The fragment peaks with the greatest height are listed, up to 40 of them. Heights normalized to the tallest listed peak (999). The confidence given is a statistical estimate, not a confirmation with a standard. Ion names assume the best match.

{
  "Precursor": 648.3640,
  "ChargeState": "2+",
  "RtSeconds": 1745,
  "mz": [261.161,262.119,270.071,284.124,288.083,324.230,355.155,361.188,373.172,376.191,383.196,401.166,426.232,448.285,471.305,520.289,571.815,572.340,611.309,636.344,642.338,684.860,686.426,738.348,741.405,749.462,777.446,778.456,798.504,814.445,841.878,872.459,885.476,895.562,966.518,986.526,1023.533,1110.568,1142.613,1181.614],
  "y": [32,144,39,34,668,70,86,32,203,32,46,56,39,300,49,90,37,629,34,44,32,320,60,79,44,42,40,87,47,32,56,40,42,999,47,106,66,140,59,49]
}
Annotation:
572.340: y6
798.504: y8 +II
895.562: y9 +P
448.285: y9²⁺
288.083: b3 +GDD
401.166: b4 +I
611.309: b6 +PI
270.071: b3-H2O
373.172: a4
324.230: int IPI
426.232: int PGSAL
Putative peptide: GDDIPIIPGSALK
Assignment confidence: probable
Alternative assignments: none
Calculated mass: 1294.7133 Da | Bond coverage: 5 of 12 | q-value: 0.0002 | Neutral mass: 1294.713 Da | Peptide ends: one end was not made by the enzyme | Order taken from the database: G1-D3, P8-K13

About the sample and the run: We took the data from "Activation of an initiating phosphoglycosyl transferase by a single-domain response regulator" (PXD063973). The biological material was derived from Myxococcus xanthus DK 1622. Conditions of this sample: strain: DK1622 background; material: cells. Digest: trypsin. Mass spectrometer: Orbitrap Exploris 480. Fragmentation method: HCD.